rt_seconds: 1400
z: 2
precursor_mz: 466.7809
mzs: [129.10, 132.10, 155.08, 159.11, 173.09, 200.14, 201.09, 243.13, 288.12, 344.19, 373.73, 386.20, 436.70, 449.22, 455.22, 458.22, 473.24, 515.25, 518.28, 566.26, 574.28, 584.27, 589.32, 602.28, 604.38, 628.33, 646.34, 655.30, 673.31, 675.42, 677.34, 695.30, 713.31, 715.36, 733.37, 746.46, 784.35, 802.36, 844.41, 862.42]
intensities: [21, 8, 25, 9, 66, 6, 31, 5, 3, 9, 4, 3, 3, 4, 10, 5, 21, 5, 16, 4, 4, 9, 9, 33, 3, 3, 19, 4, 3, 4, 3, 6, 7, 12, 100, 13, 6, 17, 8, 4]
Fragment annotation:
y5: 604.38
y6 +A: 675.42
y7 +A: 746.46
y7^2+: 373.73
a2: 159.11
Best match: SVAALTSKR - probable, 90%
Modifications: none
Chemical formula: C39H73N13O13
Error: +2.3 ppm
Share of listed intensity explained: 6%
Cleavages seen: 3 of 8
Protein match: BRCA1-A complex subunit RAP80 (UIMC1, Q96RL1)
Location: 421-429
Measured neutral mass: 931.547 Da
Probable second peptide in the scan: AESGAKEEL (2+), giving y1 132.10, b2 201.09, b3 288.12, y4 518.28, y5 589.32, y6 646.34, b7 673.31, y7 733.37, b8 802.36, y8 862.42

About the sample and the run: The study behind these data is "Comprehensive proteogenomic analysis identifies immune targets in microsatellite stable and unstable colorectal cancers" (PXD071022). The sample was obtained from Homo sapiens. Conditions of this sample: material: primary tumor tissue (colon); clinical group: colorectal adenocarcinoma; extract: HLA class I peptides (W6/32 immunoprecipitation). Prep note: protease digestion skipped. Instrument used: Orbitrap Ascend.